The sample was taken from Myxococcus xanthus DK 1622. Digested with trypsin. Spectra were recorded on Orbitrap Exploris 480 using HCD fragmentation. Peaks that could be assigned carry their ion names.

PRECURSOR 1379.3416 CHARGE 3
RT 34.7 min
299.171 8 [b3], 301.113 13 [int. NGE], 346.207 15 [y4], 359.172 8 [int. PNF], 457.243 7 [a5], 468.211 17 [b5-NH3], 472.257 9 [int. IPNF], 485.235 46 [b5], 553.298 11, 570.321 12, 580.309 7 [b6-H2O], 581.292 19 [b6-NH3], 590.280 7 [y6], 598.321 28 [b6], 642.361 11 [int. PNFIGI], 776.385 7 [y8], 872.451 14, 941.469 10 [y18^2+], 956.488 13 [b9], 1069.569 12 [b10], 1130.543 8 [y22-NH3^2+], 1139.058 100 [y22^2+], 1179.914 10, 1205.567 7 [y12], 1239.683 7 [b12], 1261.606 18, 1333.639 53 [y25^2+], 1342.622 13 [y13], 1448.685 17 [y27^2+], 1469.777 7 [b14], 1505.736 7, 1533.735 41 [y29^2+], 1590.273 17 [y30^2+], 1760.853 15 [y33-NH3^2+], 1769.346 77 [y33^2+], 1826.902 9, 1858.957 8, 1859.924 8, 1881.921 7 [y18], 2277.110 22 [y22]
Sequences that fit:
* ALNGEIPNFIGITEPYEPPNSPEVTIHSNVESVEDGAAK picked at isotope +1 (probable, 90%)
Formula: C182H280N46O64